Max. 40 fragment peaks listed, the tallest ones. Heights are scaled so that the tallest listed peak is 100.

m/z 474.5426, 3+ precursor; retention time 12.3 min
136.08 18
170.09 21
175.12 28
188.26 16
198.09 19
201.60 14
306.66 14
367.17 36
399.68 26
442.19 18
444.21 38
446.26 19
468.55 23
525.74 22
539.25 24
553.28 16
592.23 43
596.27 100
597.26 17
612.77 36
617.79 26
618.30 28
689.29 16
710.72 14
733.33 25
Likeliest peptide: QS[-18.0106]SSYGPHGYGSGR
Match probability: 80%
Close rivals: other (20%)
Measured neutral mass: 1420.606 Da
Fragment matches:
136.08 18 imm(Y)
170.09 21 a2
175.12 28 y1
188.26 16 ?
198.09 19 b2
201.60 14 ?
306.66 14 ?
367.17 36 y7²⁺
399.68 26 ?
442.19 18 b9²⁺
444.21 38 y9²⁺
446.26 19 ?
468.55 23 p-H2O³⁺
525.74 22 y10²⁺
539.25 24 y5
553.28 16 ?
592.23 43 b6
596.27 100 y6
597.26 17 ?
612.77 36 y12²⁺
617.79 26 ?
618.30 28 ?
689.29 16 b7
710.72 14 ?
733.33 25 y7

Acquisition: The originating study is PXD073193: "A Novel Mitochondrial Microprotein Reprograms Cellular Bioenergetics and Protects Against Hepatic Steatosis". Sampled organism(s): Homo sapiens. Sample conditions: extract: immunoprecipitate, in-gel tryptic digest. The proteins underwent trypsin digestion. Instrument: Orbitrap Exploris 480, HCD.